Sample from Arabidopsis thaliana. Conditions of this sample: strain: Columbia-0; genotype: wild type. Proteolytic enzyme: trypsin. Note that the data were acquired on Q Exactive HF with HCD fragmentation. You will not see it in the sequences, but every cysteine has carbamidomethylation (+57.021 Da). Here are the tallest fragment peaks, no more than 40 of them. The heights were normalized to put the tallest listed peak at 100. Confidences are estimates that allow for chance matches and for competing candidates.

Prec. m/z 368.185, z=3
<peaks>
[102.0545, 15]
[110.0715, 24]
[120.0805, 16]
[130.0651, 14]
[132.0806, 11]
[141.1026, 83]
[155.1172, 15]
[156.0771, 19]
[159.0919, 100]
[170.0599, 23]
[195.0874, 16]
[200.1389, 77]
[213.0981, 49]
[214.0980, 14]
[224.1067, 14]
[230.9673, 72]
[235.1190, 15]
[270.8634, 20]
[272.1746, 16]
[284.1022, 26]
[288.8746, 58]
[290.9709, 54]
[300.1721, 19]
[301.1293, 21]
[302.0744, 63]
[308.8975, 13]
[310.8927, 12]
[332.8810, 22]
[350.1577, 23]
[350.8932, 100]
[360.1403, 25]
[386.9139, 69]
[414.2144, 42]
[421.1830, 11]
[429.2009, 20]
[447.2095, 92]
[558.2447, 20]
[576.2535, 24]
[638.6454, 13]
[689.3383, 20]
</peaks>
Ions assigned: {"y1+ +H": 156.08, "y2+ +G": 213.10, "y3+ +H": 350.16, "y4+ +P": 447.21, "y4++": 224.11, "y5+ +E": 576.25, "y6+ +I": 689.34, "b2+ +IW": 300.17, "b3+ +N": 414.21, "y2-H2O+": 195.09, "y4-H2O+": 429.20, "y5-H2O+": 558.24, "a2+": 272.17, "internal-EPHG": 421.18, "Imm-E": 102.05, "Imm-H": 110.07, "Imm-W": 159.09}
Peptide: IWNIEPHGH 0.99
Monoisotopic mass: 1101.5356 Da
Explained intensity: 39%
Bond coverage: 7 of 8
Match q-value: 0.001
Specificity: one end was not made by the enzyme
Residues the ladder does not order: I1-W2